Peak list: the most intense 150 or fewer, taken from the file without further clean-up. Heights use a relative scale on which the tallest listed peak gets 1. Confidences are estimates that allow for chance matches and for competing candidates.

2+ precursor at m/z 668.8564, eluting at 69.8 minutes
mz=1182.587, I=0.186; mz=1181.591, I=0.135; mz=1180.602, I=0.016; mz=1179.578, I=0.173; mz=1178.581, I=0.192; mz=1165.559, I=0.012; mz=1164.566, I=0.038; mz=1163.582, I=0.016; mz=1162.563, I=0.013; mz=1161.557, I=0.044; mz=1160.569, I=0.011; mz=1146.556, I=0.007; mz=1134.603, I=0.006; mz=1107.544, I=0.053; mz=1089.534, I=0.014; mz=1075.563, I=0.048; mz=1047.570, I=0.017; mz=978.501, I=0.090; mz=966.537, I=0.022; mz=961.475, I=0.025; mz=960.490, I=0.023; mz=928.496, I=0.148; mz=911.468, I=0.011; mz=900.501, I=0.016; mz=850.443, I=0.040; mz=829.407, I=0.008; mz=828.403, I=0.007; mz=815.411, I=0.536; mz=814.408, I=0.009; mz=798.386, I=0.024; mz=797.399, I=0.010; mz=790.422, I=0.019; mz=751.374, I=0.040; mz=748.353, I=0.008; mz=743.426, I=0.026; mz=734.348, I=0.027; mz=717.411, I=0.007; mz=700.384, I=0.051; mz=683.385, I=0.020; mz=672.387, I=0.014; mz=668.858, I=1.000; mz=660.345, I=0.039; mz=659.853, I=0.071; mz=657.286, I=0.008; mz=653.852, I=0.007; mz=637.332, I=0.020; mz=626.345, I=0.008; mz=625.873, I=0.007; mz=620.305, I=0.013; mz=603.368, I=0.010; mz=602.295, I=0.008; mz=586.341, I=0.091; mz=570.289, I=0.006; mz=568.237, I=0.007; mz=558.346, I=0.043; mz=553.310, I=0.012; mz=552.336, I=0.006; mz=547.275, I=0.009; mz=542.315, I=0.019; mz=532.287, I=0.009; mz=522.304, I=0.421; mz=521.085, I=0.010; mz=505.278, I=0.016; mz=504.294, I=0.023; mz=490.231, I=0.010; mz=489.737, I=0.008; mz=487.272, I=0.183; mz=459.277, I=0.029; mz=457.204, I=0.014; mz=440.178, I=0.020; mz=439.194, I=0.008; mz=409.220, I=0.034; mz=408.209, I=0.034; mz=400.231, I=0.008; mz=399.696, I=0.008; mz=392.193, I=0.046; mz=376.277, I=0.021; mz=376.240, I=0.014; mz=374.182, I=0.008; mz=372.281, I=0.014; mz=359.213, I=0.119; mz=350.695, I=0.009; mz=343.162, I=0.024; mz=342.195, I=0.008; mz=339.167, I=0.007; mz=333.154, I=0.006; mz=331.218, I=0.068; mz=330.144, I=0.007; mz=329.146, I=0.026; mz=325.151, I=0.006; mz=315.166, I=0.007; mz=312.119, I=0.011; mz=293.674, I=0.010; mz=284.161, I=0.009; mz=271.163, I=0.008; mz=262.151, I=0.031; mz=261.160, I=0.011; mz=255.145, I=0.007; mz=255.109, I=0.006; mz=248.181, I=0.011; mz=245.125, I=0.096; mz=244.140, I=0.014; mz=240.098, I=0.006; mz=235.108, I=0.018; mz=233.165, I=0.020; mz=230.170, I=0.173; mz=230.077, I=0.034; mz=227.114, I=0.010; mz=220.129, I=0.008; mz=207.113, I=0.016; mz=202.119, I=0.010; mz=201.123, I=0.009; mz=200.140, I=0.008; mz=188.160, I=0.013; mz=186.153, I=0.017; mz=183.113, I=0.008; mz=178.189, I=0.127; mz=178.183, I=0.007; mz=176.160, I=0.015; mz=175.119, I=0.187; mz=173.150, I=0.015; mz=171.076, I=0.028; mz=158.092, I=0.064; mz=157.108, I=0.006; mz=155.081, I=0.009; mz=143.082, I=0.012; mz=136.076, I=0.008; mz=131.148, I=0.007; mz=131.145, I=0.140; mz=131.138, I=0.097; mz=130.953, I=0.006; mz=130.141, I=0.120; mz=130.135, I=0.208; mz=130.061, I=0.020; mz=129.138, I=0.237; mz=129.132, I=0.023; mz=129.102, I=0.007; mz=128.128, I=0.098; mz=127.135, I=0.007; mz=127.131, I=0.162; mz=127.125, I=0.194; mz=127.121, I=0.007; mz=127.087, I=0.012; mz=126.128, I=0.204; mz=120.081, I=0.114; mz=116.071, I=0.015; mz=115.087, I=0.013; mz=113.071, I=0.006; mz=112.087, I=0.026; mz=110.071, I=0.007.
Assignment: [+229.1629]-EQVNDLFSR
Certainty: 0.99
Alternative assignments: nothing close
Modified residues: a TMT 6/10/11-plex tag on the N-terminus
Chemical formula: C55[13C]4H94N15[15N]O19
Calculated mass: 1335.6986 Da
Explained intensity: 76%
Backbone bonds with an ion: 8 of 8
Measured neutral mass: 1335.698 Da
Stretches of unproven order: none
Ions assigned: 175.119 is y1, 262.151 is y2, 409.220 is y3, 522.304 is y4, 637.332 is y5, 751.374 is y6, 850.443 is y7, 978.501 is y8, 359.213 is b1, 487.272 is b2, 586.341 is b3, 700.384 is b4, 815.411 is b5, 928.496 is b6, 1075.563 is b7, 157.108 is y1-H2O, 158.092 is y1-NH3, 244.140 is y2-H2O, 245.125 is y2-NH3, 392.193 is y3-NH3, 504.294 is y4-H2O, 505.278 is y4-NH3, 620.305 is y5-NH3, 734.348 is y6-NH3, 960.490 is y8-H2O, 961.475 is y8-NH3, 797.399 is b5-H2O, 798.386 is b5-NH3, 911.468 is b6-NH3, 331.218 is a1, 459.277 is a2, 558.346 is a3, 672.387 is a4, 900.501 is a6, 1047.570 is a7, 659.853 is p-H2O^2, 660.345 is p-NH3^2, 668.858 is p^2, 207.113 is int FS-CO, 230.077 is int ND, 233.165 is int LF-CO, 235.108 is int FS, 261.160 is int LF, 329.146 is int VND, 343.162 is int NDL, 457.204 is int QVND, 490.231 is int NDLF, 112.087 is imm(R-NH3), 120.081 is imm(F), 230.170 is intact tag, 126.128 is tag reporter, 127.121 is tag reporter, 127.125 is tag reporter, 127.131 is tag reporter, 127.135 is tag reporter, 128.128 is tag reporter, 129.132 is tag reporter, 129.138 is tag reporter, 130.135 is tag reporter, 130.141 is tag reporter, 131.138 is tag reporter, 131.145 is tag reporter, 131.148 is tag reporter

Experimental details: organism=Homo sapiens. The digestion used trypsin. The instrument was Q Exactive, and the fragmentation method was HCD.